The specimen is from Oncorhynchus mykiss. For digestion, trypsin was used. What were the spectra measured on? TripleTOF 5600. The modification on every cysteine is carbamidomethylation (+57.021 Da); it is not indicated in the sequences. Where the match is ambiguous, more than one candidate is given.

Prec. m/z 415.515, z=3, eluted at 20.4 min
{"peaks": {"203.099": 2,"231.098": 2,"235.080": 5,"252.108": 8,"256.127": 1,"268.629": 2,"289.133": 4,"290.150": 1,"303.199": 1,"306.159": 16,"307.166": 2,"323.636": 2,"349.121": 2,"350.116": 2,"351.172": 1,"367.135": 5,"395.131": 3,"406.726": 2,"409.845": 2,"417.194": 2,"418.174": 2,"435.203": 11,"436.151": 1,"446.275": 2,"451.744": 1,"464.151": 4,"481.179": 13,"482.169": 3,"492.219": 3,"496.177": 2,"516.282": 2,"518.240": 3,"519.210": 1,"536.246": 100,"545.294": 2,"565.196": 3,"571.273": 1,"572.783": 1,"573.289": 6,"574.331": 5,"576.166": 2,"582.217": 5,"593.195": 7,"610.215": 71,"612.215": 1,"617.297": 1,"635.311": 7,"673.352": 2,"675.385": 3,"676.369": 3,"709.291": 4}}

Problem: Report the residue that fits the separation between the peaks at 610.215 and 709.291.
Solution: Gap 99.076: valine (V), residue mass 99.068.

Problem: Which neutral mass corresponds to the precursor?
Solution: Evaluating 3 × (m/z − 1.00728) gives 1243.523 Da.

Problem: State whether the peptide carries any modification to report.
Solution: No.

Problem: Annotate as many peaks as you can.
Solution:
306.159 y2 +MR
435.203 y3 +E
536.246 y4 +T
268.629 y4++
635.311 y5 +V
252.108 b2 +NH
367.135 b3 +D
481.179 b4 +N
610.215 b5 +E
709.291 b6 +V
289.133 y2-NH3
417.194 y3-H2O
418.174 y3-NH3
518.240 y4-H2O
617.297 y5-H2O
235.080 b2-NH3
349.121 b3-H2O
350.116 b3-NH3
464.151 b4-NH3
593.195 b5-NH3
409.845 parent-NH3+++
231.098 int TE
496.177 int HDNE

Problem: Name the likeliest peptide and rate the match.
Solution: NHDNEVTEMR [confident]

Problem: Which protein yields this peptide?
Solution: IF rod domain-containing protein (A0A8C7QN49), residues 340 to 349; number of other genes with the same peptide: 1.

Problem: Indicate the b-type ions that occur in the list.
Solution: b2, b3, b4, b5 and b6.

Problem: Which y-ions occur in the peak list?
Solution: y2, y3, y4 and y5.

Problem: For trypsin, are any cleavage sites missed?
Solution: No site was missed.